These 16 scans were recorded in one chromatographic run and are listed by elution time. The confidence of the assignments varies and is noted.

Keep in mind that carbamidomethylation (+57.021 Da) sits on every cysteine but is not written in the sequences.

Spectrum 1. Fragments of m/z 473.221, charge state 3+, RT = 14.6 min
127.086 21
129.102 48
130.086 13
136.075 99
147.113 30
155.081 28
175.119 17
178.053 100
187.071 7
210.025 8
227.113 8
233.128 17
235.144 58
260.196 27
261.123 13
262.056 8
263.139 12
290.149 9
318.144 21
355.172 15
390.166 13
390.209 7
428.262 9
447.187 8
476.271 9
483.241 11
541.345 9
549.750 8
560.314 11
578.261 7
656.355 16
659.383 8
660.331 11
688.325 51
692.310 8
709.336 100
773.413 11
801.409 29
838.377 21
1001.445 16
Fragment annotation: 175.119: y1, 483.241: y4, 709.336: y6, 355.172: y6^2, 838.377: y7, 1001.445: y8, 549.750: y9^2, 578.261: y10^2, 263.139: b2, 692.310: y6-17, 235.144: a2, 127.086: internal GP-28, 155.081: internal GP, 233.128: internal PY-28, 261.123: internal PY, 318.144: internal YGP, 390.166: internal PYE, 447.187: internal GPYE, 136.075: imm Y
Call: VYGPYEPENGHR
Confidence: 0.99
Theoretical neutral mass: 1416.6422 Da; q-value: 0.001; Precursor neutral mass: 1416.641 Da

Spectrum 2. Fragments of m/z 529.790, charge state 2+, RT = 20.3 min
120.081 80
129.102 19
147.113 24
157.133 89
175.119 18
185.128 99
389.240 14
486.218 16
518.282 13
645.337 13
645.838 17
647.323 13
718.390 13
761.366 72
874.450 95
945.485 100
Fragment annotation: 147.113: y1, 389.240: y3, 518.282: y4, 647.323: y5, 761.366: y6, 874.450: y7, 945.485: y8, 185.128: b2, 129.102: y1-18, 157.133: a2, 486.218: internal LNEE
Call: IALNEELEK
Confidence: 0.99
Theoretical neutral mass: 1057.5655 Da; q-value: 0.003; Precursor neutral mass: 1057.565 Da

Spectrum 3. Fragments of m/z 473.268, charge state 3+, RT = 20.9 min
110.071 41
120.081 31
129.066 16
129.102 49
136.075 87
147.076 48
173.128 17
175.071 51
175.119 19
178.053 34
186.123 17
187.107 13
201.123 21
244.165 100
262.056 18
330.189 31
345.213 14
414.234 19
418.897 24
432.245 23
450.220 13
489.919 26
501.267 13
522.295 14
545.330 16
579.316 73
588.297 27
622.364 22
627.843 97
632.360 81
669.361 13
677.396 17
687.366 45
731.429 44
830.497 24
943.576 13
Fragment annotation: 244.165: y2, 345.213: y3, 432.245: y4, 545.330: y5, 632.360: y6, 731.429: y7, 830.497: y8, 943.576: y9, 622.364: y12^2, 175.071: b2, 588.297: b6, 687.366: b7, 129.102: y1-18, 414.234: y4-18, 669.361: b7-18, 147.076: a2, 173.128: internal SL-28, 186.123: internal GK, 187.107: internal VS, 201.123: internal SL
Call: SSDGKLVVSLSTPK
Confidence: 0.99
Theoretical neutral mass: 1416.7824 Da; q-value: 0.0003; Precursor neutral mass: 1416.782 Da

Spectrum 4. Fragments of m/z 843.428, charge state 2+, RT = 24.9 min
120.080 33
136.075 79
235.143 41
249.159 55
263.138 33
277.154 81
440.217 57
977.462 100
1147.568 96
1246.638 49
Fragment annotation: 977.462: y9, 1147.568: y11, 1246.638: y12, 277.154: b2, 440.217: b3, 249.159: a2, 235.143: internal YV-28, 263.138: internal YV, 136.075: imm Y
Call: YLYVGIGSNSNITER
Confidence: 0.90
Theoretical neutral mass: 1684.8420 Da; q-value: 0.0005; Precursor neutral mass: 1684.841 Da

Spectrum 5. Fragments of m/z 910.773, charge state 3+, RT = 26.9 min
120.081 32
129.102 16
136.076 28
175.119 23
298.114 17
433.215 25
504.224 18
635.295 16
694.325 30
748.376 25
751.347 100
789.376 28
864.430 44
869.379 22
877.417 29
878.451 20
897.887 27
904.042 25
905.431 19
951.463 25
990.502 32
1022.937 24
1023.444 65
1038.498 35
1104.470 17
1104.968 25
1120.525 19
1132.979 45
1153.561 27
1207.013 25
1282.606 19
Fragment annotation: 175.119: y1, 635.295: y5, 748.376: y6, 877.417: y7, 990.502: y8, 1153.561: y9, 1282.606: y10, 504.224: b8^2, 1120.525: b9, 789.376: b13^2, 120.081: imm F, 136.076: imm Y
Call: FESTRQEELSLQEYLELCKGDR
Confidence: 0.90
Theoretical neutral mass: 2729.2967 Da; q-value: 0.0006; Precursor neutral mass: 2729.297 Da

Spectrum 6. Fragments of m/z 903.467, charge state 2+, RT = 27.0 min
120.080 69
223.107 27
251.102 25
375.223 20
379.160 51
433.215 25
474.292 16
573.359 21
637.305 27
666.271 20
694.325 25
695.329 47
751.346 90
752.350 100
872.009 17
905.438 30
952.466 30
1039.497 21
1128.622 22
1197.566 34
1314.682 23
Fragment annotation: 375.223: y3, 474.292: y4, 573.359: y5, 1128.622: y10, 1314.682: y12, 251.102: b2, 379.160: b3, 223.107: a2
Call: SYQLADGQEQLVVDLK
Confidence: 0.90
Theoretical neutral mass: 1804.9207 Da; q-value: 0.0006; Precursor neutral mass: 1804.919 Da
Another precursor seems to contribute: GGGGSFGYSYGGGSGGGFSASSLGGGFGGGSR [z=3] - 433.215: y5, 637.305: y7, 694.325: y8, 751.346: y9

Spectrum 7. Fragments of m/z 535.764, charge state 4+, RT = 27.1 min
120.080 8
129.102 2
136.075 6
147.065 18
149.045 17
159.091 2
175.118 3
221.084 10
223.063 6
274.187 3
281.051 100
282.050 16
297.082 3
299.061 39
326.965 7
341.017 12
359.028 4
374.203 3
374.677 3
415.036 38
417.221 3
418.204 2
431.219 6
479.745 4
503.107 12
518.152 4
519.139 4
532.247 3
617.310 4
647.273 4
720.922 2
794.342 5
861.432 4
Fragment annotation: 175.118: y1, 418.204: y4, 532.247: y5, 647.273: y6, 794.342: y7, 374.677: b6^2, 861.432: b7, 431.219: b7^2, 479.745: b8^2, 617.310: b10^2, 120.080: imm F
Call: RQDHPNIPFQLFDNGGER
Confidence: 0.90
Theoretical neutral mass: 2139.0246 Da; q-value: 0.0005; Precursor neutral mass: 2139.027 Da

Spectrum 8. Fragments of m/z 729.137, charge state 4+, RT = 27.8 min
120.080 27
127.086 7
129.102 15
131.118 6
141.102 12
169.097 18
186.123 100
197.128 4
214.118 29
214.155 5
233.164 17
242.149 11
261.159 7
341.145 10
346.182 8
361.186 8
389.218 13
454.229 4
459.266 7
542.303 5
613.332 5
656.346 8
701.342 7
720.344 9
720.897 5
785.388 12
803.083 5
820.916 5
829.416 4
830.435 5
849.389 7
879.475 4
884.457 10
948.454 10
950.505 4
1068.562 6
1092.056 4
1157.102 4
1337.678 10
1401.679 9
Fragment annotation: 346.182: y3, 459.266: y4, 720.344: y6, 849.389: y7, 948.454: y8, 1401.679: y12, 701.342: y12^2, 829.416: y15^2, 214.118: b2, 361.186: b3, 542.303: y5-64, 656.346: y6-64, 884.457: y8-64, 1337.678: y12-64, 785.388: y14-17^2, 186.123: a2, 214.155: internal LQ-28, 233.164: internal FL-28, 242.149: internal LQ, 261.159: internal FL, 341.145: internal PEN, 389.218: internal FLQ, 454.229: internal PENI, 120.080: imm F
Call: NVFLQLNADKIAGKPENIVENM[+15.9949]INGR
Confidence: 0.90
Theoretical neutral mass: 2912.5178 Da; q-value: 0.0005; Precursor neutral mass: 2912.519 Da

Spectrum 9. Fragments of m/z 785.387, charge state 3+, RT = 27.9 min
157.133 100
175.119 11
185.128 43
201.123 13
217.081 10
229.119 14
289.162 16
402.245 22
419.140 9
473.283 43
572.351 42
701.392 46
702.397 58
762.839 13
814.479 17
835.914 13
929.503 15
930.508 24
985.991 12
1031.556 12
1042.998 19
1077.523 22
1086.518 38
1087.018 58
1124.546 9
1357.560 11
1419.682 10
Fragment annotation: 175.119: y1, 289.162: y2, 402.245: y3, 473.283: y4, 572.351: y5, 701.392: y6, 814.479: y7, 929.503: y8, 185.128: b2, 157.133: a2, 201.123: internal LS, 217.081: internal DT, 229.119: internal LD, 419.140: internal SDTD
Call: ALSDGIEHLDASDTDIEVALNR
Confidence: 0.90
Theoretical neutral mass: 2353.1397 Da; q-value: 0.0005; Precursor neutral mass: 2353.139 Da

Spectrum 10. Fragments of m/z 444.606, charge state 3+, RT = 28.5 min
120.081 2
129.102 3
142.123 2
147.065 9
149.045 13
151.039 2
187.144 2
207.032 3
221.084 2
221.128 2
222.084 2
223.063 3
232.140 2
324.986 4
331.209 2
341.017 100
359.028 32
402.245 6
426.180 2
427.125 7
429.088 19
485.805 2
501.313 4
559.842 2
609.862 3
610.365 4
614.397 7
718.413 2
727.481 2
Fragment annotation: 232.140: y2, 331.209: y3, 402.245: y4, 501.313: y5, 614.397: y6, 727.481: y7, 485.805: y9^2, 609.862: y11^2, 718.413: b6, 187.144: a2, 120.081: imm F
Call: ITFDKLIVAVGR
Confidence: 0.90
Theoretical neutral mass: 1330.7973 Da; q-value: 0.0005; Precursor neutral mass: 1330.796 Da

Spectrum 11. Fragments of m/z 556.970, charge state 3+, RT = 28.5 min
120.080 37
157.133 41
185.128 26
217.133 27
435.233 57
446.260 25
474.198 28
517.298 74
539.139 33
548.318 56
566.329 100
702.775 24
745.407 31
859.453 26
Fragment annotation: 446.260: y4, 517.298: y5, 745.407: y7, 859.453: y8, 566.329: b5, 435.233: b4-18, 548.318: b5-18, 157.133: internal IA-28, 185.128: internal IA, 474.198: internal PFND, 120.080: imm F
Call: HTLTLPFNDIAAVEK
Confidence: 0.90
Theoretical neutral mass: 1667.8883 Da; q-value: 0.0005; Precursor neutral mass: 1667.888 Da

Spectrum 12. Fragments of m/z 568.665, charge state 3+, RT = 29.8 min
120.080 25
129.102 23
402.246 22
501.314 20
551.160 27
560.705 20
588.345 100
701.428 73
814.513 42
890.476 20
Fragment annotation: 402.246: y3, 501.314: y4, 588.345: y5, 701.428: y6, 814.513: y7, 890.476: b9, 120.080: imm F
Call: SKFGLSAAQLLSVVQR
Confidence: 0.45
Other contenders: SKFGLSAAQLISVVQR, probability 0.45
I/L variants: identical fragment masses.
Precursor neutral mass: 1702.973 Da

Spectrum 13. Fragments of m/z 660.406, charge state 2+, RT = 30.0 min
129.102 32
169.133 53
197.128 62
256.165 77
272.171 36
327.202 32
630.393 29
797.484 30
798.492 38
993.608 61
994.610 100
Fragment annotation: 272.171: y2, 797.484: y7, 993.608: y9, 256.165: b3, 327.202: b4, 129.102: a2, 169.133: internal PV-28, 197.128: internal PV
Call: VGVAPVIAVIEPR
Confidence: 0.90
Theoretical neutral mass: 1318.7973 Da; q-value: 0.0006; Precursor neutral mass: 1318.797 Da

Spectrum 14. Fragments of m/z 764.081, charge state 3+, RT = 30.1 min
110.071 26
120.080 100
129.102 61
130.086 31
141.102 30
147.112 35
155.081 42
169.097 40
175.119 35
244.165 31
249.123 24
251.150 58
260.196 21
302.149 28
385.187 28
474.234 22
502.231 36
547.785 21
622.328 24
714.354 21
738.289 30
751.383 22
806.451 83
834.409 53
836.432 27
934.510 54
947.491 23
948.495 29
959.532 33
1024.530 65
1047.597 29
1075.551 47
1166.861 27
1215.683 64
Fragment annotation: 175.119: y1, 806.451: y8, 934.510: y9, 1047.597: y10, 1215.683: y12, 251.150: b2, 834.409: b8, 947.491: b9, 1075.551: b10, 622.328: b12^2, 836.432: b16-17^2, 141.102: internal PA-28, 169.097: internal PA, 249.123: internal FT, 110.071: imm H, 120.080: imm F
Call: LHPSLDNGIQPALQGFTGGVLR
Confidence: 0.90
Theoretical neutral mass: 2289.2230 Da; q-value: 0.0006; Precursor neutral mass: 2289.221 Da

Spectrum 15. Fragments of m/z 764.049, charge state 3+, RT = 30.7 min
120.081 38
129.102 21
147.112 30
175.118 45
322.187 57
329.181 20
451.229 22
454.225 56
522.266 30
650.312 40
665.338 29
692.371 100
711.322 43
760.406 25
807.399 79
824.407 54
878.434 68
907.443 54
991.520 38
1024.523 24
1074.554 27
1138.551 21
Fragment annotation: 175.118: y1, 322.187: y2, 451.229: y3, 522.266: y4, 692.371: y6, 807.399: y7, 1138.551: y10, 711.322: b7, 824.407: b8, 1024.523: b10, 760.406: b8-64, 907.443: b9-18, 454.225: b9-18^2, 329.181: internal TVQ, 120.081: imm F
Call: M[+15.9949]IHAGNAITVQMLSDGIAEFR
Confidence: 0.99
Theoretical neutral mass: 2289.1246 Da; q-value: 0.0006; Precursor neutral mass: 2289.125 Da

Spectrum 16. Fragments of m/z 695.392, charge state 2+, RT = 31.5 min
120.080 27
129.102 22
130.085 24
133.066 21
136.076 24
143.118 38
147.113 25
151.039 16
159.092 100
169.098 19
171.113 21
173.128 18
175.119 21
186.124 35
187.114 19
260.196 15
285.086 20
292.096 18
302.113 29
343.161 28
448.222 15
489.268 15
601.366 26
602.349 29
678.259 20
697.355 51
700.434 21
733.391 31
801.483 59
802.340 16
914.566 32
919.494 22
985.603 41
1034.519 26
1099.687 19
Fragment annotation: 175.119: y1, 601.366: y5, 700.434: y6, 801.483: y7, 914.566: y8, 985.603: y9, 292.096: b3
Call: GSM[+15.9949]LAITVLELAR
Confidence: 0.99
Theoretical neutral mass: 1388.7697 Da; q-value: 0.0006; Precursor neutral mass: 1388.769 Da

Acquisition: Sample conditions: material: biological traces on historical clothing; extract: SDS-PAGE single band, trypsin digest. Digestion was done with trypsin. The experiment used Orbitrap Astral as its mass spectrometer.